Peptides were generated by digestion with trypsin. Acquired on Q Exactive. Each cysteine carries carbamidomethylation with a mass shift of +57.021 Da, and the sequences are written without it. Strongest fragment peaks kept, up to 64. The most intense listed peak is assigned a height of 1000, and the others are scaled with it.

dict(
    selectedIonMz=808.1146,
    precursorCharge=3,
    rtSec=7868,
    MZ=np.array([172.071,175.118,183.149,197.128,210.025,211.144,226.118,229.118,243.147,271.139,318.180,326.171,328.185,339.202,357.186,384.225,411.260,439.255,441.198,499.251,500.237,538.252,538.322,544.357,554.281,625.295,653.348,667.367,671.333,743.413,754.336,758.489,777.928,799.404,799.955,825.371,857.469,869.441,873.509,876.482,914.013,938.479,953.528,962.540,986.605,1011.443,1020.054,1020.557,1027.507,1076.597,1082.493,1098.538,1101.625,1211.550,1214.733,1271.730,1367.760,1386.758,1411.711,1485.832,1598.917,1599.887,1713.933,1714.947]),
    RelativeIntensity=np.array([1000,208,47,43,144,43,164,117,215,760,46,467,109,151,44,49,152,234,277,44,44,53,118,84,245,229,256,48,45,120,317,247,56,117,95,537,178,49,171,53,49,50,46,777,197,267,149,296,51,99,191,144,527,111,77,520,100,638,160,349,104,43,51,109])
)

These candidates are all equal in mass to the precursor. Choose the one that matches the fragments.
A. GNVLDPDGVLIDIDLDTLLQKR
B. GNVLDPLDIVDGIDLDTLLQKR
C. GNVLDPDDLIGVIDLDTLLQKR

B

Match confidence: very high
Marked peaks: 172.071 -> b2, 175.118 -> y1, 183.149 -> internal-PL-CO, 211.144 -> internal-PL, 229.118 -> internal-LD, 243.147 -> a3, 271.139 -> b3, 326.171 -> internal-LDP, 328.185 -> internal-VLD, 384.225 -> b4, 439.255 -> internal-LDPL, 441.198 -> internal-DPLD, 499.251 -> b5, 538.322 -> internal-PLDIV, 544.357 -> y4, 653.348 -> internal-PLDIVD, 743.413 -> y13++, 758.489 -> y6, 799.955 -> y14++, 857.469 -> y15++, 873.509 -> y7, 914.013 -> y16++, 953.528 -> y17-H2O++, 962.540 -> y17++, 986.605 -> y8, 1020.054 -> y18++, 1020.557 -> y18++ isotope, 1076.597 -> y19++, 1101.625 -> y9, 1271.730 -> y11, 1386.758 -> y12, 1485.832 -> y13, 1598.917 -> y14, 1713.933 -> y15
Likely also present: DKADLQQLDALEAWAESSFER (3+, m/z 808.06): 625.295 -> y5, 671.333 -> b6, 754.336 -> y6, 825.371 -> y7, 1027.507 -> b9, 1082.493 -> y9, 1098.538 -> b10, 1411.711 -> b13